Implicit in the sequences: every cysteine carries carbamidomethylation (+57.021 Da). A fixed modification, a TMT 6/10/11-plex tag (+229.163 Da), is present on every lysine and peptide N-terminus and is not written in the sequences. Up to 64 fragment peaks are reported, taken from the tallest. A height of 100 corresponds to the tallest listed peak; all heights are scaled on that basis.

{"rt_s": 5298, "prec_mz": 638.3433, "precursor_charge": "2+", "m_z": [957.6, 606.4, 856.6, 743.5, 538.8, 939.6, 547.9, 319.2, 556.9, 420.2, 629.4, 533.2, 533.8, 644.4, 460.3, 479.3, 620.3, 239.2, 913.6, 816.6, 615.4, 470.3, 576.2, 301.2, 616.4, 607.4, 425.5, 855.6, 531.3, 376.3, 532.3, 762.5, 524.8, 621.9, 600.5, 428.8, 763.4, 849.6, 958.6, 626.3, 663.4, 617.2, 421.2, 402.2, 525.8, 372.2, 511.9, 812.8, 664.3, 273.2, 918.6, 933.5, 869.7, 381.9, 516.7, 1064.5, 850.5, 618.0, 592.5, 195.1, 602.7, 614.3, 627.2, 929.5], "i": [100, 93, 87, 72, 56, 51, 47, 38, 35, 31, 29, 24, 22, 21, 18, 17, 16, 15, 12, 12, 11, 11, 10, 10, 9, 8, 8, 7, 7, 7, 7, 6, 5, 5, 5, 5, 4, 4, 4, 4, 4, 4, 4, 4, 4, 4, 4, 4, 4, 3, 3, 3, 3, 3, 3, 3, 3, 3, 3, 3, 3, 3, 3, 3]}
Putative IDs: {"DDALVITHY": "very strong"}
Molecular formula: C55[13C]4H91N12[15N]O18
Calculated monoisotopic mass: 1274.6710 Da
Mass error: +0.9 ppm
Share of listed intensity explained: 57%
Backbone bonds with an ion: 7 of 8
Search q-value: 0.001
Protein match: Zinc finger protein ZPR1 (ZPR1, O75312)
Residues: 214-222
Peak labels: 957.6: b7 | 856.6: b6 | 743.5: b5 | 939.6: b7-H2O | 547.9: b8++ | 319.2: y2 | 420.2: y3 | 629.4: p-H2O++ | 533.2: y4 | 644.4: b4 | 460.3: b2 | 913.6: y8-H2O | 816.6: y7 | 301.2: y2-H2O | 531.3: b3 | 958.6: b7 13C | 626.3: b4-H2O | 421.2: y3 13C | 402.2: y3-H2O | 614.3: y5-H2O

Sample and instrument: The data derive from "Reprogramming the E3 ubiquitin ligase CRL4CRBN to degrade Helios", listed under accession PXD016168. Organism(s): Homo sapiens. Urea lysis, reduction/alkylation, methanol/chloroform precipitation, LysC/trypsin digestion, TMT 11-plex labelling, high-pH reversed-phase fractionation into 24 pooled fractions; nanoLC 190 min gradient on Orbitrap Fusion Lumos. Experimental condition: run type: fraction series; strain: Jurkat; material: cells; health: T-cell acute lymphoblastic leukemia cell line; time: 4 hours; tmt channels: vehicle (DMSO) x3, ALV1 1 µM, ALV2 1 µM; fraction: 22. Digestion of the proteins employed trypsin. The instrument in this experiment was Orbitrap Fusion Lumos; ions were fragmented by CID. MS2 resolution: low (0.5 m/z tolerance).